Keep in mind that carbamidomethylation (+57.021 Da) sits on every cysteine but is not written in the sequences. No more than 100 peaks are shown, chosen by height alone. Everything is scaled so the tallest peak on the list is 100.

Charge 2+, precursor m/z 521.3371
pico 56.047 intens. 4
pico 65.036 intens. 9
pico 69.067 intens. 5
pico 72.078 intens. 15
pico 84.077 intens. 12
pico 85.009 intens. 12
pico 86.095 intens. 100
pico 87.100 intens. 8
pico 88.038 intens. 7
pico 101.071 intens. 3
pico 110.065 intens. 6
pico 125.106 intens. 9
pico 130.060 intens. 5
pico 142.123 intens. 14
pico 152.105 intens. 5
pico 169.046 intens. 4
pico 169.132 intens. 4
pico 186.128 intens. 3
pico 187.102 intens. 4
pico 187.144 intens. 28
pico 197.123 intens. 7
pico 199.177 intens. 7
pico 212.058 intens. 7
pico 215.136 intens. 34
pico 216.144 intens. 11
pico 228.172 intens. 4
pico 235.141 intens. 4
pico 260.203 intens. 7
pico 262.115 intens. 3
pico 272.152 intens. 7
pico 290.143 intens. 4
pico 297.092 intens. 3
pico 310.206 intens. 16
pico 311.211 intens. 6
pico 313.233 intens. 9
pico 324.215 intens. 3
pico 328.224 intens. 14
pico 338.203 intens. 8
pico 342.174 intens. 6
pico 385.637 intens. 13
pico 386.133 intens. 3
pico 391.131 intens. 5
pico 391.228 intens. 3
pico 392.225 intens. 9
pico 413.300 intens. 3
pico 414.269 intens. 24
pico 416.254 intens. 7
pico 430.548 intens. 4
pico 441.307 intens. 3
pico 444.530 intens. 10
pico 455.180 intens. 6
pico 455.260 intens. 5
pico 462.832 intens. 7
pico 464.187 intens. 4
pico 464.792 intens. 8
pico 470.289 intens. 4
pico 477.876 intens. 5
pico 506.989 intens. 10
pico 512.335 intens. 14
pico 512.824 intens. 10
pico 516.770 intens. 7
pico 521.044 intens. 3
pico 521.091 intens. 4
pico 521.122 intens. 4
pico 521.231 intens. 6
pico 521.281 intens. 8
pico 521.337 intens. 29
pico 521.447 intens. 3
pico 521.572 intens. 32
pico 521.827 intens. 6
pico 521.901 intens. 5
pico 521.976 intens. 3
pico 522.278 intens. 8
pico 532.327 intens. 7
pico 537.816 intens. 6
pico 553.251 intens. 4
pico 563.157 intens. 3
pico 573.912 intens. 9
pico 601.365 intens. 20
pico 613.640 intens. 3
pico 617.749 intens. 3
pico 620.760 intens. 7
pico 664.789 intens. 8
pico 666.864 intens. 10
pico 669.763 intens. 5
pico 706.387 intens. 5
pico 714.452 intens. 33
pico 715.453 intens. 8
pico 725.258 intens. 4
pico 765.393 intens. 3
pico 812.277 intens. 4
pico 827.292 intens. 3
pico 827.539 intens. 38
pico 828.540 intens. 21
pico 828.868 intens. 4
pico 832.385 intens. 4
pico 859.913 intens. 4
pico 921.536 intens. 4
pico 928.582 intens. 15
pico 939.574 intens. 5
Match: LTIINNLLK, 95%
Mods: none
Theoretical neutral mass: 1040.6594 Da
Cleavages seen: 4 of 8
Source protein: ACT domain-containing protein ACR (L484_018358, W9QRG0)
Precursor neutral mass: 1040.660 Da
Residues whose order the peaks leave open: N5-K9
Assignments: 86.10 is imm L/I | 87.10 is imm L/I isotope | 187.14 is a2 | 215.14 is b2 | 310.21 is b3-H2O | 311.21 is b3-H2O isotope | 328.22 is b3 | 342.17 is int INN | 414.27 is y7²⁺ | 441.31 is b4 | 455.26 is int IINN | 464.79 is y8²⁺ | 470.29 is y4-NH3 | 512.34 is parent-H2O²⁺ | 512.82 is parent-NH3²⁺ | 521.34 is parent²⁺ | 601.37 is y5 | 714.45 is y6 | 715.45 is y6 isotope | 827.54 is y7 | 828.54 is y7 isotope | 928.58 is y8

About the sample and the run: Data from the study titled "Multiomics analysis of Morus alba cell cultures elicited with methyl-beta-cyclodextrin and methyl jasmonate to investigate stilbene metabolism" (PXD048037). Material from Morus alba was analysed. Sample conditions: material: suspension culture cells; extract: total protein, phenol extraction, tryptic digest; time: 72 h. The digestion used trypsin. Setup: 6550 iFunnel Q-TOF LC/MS, CID.